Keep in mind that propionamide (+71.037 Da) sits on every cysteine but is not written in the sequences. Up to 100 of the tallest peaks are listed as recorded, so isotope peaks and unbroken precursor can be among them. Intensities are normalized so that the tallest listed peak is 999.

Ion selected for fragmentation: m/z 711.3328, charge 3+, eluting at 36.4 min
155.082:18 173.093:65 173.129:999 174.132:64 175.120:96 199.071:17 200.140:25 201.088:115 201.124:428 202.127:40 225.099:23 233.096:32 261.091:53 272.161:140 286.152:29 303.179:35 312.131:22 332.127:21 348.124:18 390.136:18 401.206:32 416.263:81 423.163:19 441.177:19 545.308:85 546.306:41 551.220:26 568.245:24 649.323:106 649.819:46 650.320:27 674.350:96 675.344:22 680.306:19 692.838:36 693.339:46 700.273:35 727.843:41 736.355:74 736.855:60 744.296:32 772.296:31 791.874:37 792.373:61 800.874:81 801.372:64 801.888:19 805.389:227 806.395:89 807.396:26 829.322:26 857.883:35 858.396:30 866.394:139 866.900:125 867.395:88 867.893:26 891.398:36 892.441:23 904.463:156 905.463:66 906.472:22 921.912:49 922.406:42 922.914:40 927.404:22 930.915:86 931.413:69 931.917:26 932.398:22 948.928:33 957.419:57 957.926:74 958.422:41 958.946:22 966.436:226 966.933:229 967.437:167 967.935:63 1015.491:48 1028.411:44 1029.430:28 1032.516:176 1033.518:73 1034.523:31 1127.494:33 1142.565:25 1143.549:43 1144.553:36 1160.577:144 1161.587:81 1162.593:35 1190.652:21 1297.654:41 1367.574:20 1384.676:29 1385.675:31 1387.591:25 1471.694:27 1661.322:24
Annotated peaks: 175.12 = y1 +R | 303.18 = y2 +Q | 416.26 = y3 +L | 545.31 = y4 +E | 674.35 = y5 +E | 805.39 = y6 +M | 904.46 = y7 +V | 1032.52 = y8 +Q | 1160.58 = y9 +Q | 1297.65 = y10 +H | 649.32 = y10++ | 1384.68 = y11 +S | 692.84 = y11++ | 1471.69 = y12 +S | 736.36 = y12++ | 800.87 = y13++ +E | 866.39 = y14++ +M | 930.92 = y15++ +E | 966.44 = y16++ +A | 201.12 = b2 +SL | 272.16 = b3 +A | 401.21 = b4 +E | 286.15 = y2-NH3 | 1015.49 = y8-NH3 | 1142.57 = y9-H2O | 1143.55 = y9-NH3 | 727.84 = y12-NH3++ | 791.87 = y13-H2O++ | 792.37 = y13-NH3++ | 857.88 = y14-NH3++ | 921.91 = y15-H2O++ | 957.42 = y16-H2O++ | 957.93 = y16-NH3++ | 173.13 = a2 | 173.09 = AE-CO internal | 201.09 = AE internal | 225.10 = SH internal | 233.10 = EM-CO internal | 261.09 = EM internal | 312.13 = SSH internal | 332.13 = AEM internal | 348.12 = MES internal | 390.14 = EME internal | 441.18 = ESSH internal | 174.13 = a2 M+1 | 202.13 = b2 M+1 | 693.34 = y11++ M+1 | 736.86 = y12++ M+1 | 801.37 = y13++ M+1 | 806.40 = y6 M+1 | 807.40 = y6 M+2 | 866.90 = y14++ M+1 | 867.40 = y14++ M+2 | 867.89 = y14++ M+3 | 905.46 = y7 M+1 | 906.47 = y7 M+2 | 922.41 = y15-H2O++ M+1 | 922.91 = y15-H2O++ M+2 | 931.41 = y15++ M+1 | 931.92 = y15++ M+2 | 958.42 = y16-NH3++ M+1 | 966.93 = y16++ M+1 | 967.44 = y16++ M+2 | 967.94 = y16++ M+3 | 1033.52 = y8 M+1 | 1034.52 = y8 M+2 | 1144.55 = y9-NH3 M+1 | 1161.59 = y9 M+1 | 1162.59 = y9 M+2 | 1385.68 = y11 M+1
ID: SLAEMESSHQQVMEELQR
Confidence: 0.99
Formula: C86H142N26O33S2 | Calculated monoisotopic mass: 2130.9674 Da | Precursor error: +4.3 ppm | Backbone bonds with an ion: 16 of 17 | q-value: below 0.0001 | Species: Homo sapiens

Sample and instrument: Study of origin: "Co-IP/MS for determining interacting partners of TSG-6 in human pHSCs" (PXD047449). Organism: Homo sapiens. The proteins had been digested by trypsin. Tandem mass spectra were obtained on Orbitrap Fusion by means of HCD fragmentation.